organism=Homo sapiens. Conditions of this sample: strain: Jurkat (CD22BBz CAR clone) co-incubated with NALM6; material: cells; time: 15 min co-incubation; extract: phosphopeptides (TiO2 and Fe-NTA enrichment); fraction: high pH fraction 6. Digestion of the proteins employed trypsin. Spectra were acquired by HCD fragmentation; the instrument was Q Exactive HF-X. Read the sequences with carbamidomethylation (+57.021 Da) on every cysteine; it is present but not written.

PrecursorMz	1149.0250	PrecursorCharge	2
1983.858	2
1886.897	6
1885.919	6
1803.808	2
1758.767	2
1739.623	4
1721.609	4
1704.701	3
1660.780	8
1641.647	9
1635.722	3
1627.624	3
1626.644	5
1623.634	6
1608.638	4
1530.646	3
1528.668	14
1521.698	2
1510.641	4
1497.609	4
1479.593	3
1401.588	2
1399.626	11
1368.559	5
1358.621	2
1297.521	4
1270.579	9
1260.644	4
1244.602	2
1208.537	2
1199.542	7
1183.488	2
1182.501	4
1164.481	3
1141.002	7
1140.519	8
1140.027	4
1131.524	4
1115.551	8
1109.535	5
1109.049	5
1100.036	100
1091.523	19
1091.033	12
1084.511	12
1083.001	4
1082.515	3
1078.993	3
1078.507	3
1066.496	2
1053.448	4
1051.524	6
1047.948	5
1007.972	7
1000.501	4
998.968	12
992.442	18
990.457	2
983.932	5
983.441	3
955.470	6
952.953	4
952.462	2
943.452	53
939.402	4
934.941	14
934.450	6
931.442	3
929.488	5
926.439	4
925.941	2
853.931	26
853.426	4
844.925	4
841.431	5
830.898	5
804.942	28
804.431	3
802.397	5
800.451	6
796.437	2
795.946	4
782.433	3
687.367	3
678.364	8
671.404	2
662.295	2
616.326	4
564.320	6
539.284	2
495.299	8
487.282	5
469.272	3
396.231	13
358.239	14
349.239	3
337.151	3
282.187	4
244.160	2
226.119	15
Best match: AIEPQK[+4.0251]EEADENYNS[+79.9663]VNTR[+6.0201]
Match confidence: confident
Mods: a SILAC label on K6, phosphorylation on S15 and a heavy SILAC label on R19 | Theoretical neutral mass: 2296.0254 Da | Matched intensity: 63% | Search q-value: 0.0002 | From protein: Syntaxin-4 (STX4, Q12846) | Taxon: Homo sapiens | Precursor neutral mass: 2296.035 Da | Order taken from the database: A1-E3, P4-Q5, T18-R19
Labelled peaks: precursor-H3PO4^2 = 1100.036 | y16-H3PO4^2 = 943.452 | y16^2 = 992.442 | int(PQ) = 226.119 | y13-H3PO4 = 1528.668 | int(PQK[+4.0251]) = 358.239 | y3 = 396.231 | y9-H3PO4 = 1084.511 | y12-H3PO4 = 1399.626 | y11-H3PO4 = 1270.579 | y6-H3PO4 = 678.364 | y4 = 495.299 | precursor-NH3^2 = 1140.519 | y14-H3PO4 = 1660.780 | b10 = 1115.551 | y17-H3PO4^2 = 1007.972 | y10-H3PO4 = 1199.542 | y8-H3PO4 = 955.470 | y16-H3PO4 = 1885.919 | y5-H3PO4 = 564.320 | b7 = 800.451 | y7-H3PO4 = 841.431 | y16-NH3^2 = 983.932 | int(EPQK[+4.0251]) = 487.282 | y17-H2O^2 = 1047.948 | y11 = 1368.559 | y14-H3PO4^2 = 830.898 | y13 = 1626.644 | b8 = 929.488 | y10 = 1297.521 | int(PQK[+4.0251]EE) = 616.326 | y8 = 1053.448 | precursor-H2O^2 = 1140.027 | y2 = 282.187 | y13-H2O = 1608.638 | y9 = 1182.501 | y12 = 1497.609 | y7 = 939.402 | int(PQK[+4.0251]EEA) = 687.367 | y16-H2O^2 = 983.441 | y12-H2O = 1479.593 | y9-H2O = 1164.481 | b7-H2O = 782.433 | b14 = 1635.722 | b12 = 1358.621 | y16 = 1983.858 | b13 = 1521.698 | y14 = 1758.767 | b11 = 1244.602 | b16-H3PO4 = 1803.808 | b6 = 671.404 | b5 = 539.284 | y5 = 662.295